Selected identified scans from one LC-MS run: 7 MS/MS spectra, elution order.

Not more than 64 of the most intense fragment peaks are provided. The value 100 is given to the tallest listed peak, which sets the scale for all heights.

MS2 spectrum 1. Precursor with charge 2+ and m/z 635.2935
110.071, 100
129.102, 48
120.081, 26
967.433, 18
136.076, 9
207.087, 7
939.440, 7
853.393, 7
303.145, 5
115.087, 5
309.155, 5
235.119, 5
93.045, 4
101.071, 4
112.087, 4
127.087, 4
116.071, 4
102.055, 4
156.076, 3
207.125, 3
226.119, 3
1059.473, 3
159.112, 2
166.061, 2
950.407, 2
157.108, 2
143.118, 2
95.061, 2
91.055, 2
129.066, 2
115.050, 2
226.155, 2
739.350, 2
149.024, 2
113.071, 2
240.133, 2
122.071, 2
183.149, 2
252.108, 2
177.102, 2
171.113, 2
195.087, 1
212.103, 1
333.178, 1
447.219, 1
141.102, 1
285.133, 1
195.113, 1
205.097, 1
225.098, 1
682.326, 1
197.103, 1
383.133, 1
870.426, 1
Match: RYQSFGNNHF
Est. probability: 98%
Calculated mass: 1268.5687 Da
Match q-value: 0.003
Stretches of unproven order: R1-Y2, Q3-F5, H9-F10
Peak labels: y2 (303.145) | y8 (950.407) | b5 (682.326) | b6 (739.350) | b7 (853.393) | b8 (967.433) | y2-H2O (285.133) | a8 (939.440) | int FG-CO (177.102) | int FG (205.097) | int NH (252.108) | imm(Q) (101.071) | imm(H) (110.071) | imm(R-NH3) (112.087) | imm(F) (120.081) | imm(Y) (136.076)

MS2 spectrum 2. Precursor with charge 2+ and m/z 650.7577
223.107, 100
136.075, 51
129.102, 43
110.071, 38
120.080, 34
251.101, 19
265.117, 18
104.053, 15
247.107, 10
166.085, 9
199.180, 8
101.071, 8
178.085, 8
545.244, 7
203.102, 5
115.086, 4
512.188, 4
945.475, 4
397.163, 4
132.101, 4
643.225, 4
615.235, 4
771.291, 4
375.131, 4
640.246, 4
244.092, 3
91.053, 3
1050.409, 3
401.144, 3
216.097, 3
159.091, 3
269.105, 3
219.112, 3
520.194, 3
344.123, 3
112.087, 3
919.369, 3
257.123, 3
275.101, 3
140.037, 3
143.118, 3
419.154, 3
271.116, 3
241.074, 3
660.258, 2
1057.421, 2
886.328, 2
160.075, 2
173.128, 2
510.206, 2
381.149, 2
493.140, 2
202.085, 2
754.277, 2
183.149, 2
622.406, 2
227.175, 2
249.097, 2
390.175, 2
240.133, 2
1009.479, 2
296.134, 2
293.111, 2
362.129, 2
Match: SYMDQMHQNF
Est. probability: 90%
Calculated mass: 1299.5012 Da
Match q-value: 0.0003
Stretches of unproven order: S1-Y2, D4-M6, H7-N9
Peak labels: y1 (166.085) | y4 (545.244) | y7 (919.369) | y8 (1050.409) | b2 (251.101) | y3-H2O (390.175) | a2 (223.107) | int DQ-CO (216.097) | int DQ (244.092) | int MH (269.105) | int MDQ (375.131) | int QMH (397.163) | int DQMH (512.188) | imm(Q) (101.071) | imm(M) (104.053) | imm(H) (110.071) | imm(F) (120.080) | imm(Y) (136.075)

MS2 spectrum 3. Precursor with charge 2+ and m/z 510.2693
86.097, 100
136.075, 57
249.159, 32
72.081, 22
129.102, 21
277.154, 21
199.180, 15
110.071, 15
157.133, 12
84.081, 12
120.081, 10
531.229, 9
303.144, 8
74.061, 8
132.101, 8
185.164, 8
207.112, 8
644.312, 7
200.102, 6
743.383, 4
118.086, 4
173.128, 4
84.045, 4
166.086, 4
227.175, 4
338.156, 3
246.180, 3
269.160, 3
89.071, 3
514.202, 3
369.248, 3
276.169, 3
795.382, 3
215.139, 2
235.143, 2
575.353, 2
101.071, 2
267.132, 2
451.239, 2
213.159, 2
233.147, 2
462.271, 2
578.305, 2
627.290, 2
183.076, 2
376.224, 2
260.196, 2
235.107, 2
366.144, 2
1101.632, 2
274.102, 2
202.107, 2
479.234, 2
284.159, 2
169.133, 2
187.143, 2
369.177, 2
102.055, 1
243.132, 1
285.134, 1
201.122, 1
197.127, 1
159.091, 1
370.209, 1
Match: LYVIGGNHF
Est. probability: 99%
Calculated mass: 1018.5236 Da
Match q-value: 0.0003
Stretches of unproven order: L1-Y2, G5-N7
Peak labels: y1 (166.086) | y2 (303.144) | y5 (531.229) | y6 (644.312) | y7 (743.383) | b2 (277.154) | b3 (376.224) | y2-H2O (285.134) | y5-NH3 (514.202) | y6-NH3 (627.290) | a2 (249.159) | int VI-CO (185.164) | int VI (213.159) | imm(V) (72.081) | imm(L/I) (86.097) | imm(H) (110.071) | imm(F) (120.081) | imm(Y) (136.075)

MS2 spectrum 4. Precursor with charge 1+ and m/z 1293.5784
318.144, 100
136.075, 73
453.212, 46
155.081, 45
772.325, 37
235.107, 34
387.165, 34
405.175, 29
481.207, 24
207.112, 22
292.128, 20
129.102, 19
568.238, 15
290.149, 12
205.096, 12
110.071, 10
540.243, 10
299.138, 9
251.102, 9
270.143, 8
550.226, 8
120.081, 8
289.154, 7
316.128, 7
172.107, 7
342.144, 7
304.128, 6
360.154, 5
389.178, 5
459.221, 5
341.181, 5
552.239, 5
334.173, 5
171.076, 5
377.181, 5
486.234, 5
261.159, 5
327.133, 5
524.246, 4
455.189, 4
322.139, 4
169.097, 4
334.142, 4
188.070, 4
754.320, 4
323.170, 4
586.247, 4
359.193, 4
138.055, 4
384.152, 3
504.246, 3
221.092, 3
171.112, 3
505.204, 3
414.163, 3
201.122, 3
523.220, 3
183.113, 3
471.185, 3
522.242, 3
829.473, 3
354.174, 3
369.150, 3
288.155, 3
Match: AYSTVPGYYSW
Est. probability: 99%
Calculated mass: 1292.5714 Da
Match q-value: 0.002
Stretches of unproven order: A1-Y2, T4-V5, P6-Y8
Peak labels: y1 (205.096) | y2 (292.128) | y3 (455.189) | y6 (772.325) | b2 (235.107) | b3 (322.139) | y6-H2O (754.320) | b5-H2O (504.246) | a2 (207.112) | int STV-H2O (270.143) | int STV (288.155) | int PGY (318.144) | int GYY (384.152) | int YYS (414.163) | int GYYS (471.185) | int PGYY (481.207) | int PGYYS (568.238) | imm(Y) (136.075)

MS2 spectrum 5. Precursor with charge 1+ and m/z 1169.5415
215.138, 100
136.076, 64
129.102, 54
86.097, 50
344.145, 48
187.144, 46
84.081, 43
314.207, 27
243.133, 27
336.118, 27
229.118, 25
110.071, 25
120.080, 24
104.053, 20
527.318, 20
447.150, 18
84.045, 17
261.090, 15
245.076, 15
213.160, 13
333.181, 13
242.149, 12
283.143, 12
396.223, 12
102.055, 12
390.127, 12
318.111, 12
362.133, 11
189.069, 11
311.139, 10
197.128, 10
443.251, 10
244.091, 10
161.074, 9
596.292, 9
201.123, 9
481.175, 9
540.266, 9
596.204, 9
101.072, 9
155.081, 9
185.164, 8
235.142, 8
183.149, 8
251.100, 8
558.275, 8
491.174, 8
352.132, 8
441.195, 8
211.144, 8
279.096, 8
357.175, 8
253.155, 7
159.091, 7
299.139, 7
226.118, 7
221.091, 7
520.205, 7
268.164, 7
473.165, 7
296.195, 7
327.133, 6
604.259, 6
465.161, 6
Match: TLVEDYGMEL
Est. probability: 90%
Calculated mass: 1168.5322 Da
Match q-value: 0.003
Stretches of unproven order: T1-L2, Y6-L10
Peak labels: b2 (215.138) | b3 (314.207) | b4 (443.251) | b5 (558.275) | y2-H2O (243.133) | b5-H2O (540.266) | a2 (187.144) | int GME (318.111) | int DYG (336.118) | int VED (344.145) | int YGM (352.132) | int EDYG (465.161) | int YGME (481.175) | imm(E-H2O) (84.045) | imm(L/I) (86.097) | imm(E) (102.055) | imm(M) (104.053) | imm(Y) (136.076)

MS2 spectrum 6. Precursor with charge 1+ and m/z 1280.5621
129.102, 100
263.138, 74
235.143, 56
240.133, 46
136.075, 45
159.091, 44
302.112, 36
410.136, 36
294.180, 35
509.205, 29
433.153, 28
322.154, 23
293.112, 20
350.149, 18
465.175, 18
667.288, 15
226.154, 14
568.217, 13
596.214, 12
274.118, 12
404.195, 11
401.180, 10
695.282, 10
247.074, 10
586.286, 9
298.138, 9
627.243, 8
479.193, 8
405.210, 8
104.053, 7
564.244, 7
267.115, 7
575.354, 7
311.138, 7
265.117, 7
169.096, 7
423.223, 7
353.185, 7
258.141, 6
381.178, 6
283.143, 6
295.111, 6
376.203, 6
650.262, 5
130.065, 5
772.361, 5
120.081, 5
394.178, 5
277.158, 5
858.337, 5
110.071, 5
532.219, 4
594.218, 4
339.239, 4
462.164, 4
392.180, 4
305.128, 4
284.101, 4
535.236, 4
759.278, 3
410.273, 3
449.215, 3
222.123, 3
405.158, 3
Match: VYMDWYEKF
Est. probability: 99%
Calculated mass: 1279.5583 Da
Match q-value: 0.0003
Stretches of unproven order: V1-Y2, K8-F9
Peak labels: y2 (294.180) | y3 (423.223) | y4 (586.286) | y5 (772.361) | b2 (263.138) | b3 (394.178) | b4 (509.205) | b5 (695.282) | b6 (858.337) | y3-H2O (405.210) | a2 (235.143) | a5 (667.288) | int YMD (410.136) | int MDW (433.153) | int DWY (465.175) | int WYE (479.193) | int DWYE (594.218) | int YMDW (596.214) | imm(M) (104.053) | imm(F) (120.081) | imm(Y) (136.075) | imm(W) (159.091)

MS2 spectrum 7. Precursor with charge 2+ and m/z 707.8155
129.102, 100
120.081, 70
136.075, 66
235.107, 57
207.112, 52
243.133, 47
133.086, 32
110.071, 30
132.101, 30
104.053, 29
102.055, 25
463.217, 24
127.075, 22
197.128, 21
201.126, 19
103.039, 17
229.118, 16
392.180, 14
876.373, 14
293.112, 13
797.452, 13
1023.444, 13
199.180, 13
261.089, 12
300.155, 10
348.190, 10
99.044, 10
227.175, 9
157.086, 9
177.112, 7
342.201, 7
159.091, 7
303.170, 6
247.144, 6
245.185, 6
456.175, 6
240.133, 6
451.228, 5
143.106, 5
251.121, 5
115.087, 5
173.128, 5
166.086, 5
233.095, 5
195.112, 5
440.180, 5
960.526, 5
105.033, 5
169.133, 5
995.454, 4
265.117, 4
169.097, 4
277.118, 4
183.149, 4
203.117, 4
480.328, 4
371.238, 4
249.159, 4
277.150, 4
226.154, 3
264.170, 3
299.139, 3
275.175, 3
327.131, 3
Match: KYYEYEFMEL
Est. probability: 90%
Calculated mass: 1413.6163 Da
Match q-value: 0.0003
Stretches of unproven order: K1-E6, M8-E9
Peak labels: y1 (132.101) | y3 (392.180) | b6 (876.373) | b7 (1023.444) | y2-H2O (243.133) | a2 (264.170) | a7 (995.454) | int YEF (440.180) | int YYE (456.175) | imm(E) (102.055) | imm(M) (104.053) | imm(F) (120.081) | imm(Y) (136.075)

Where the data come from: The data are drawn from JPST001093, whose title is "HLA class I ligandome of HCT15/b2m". Sampled organism(s): Homo sapiens. Keep in mind that nobody digested this sample with a protease before measuring it. MS/MS acquired on Q Exactive.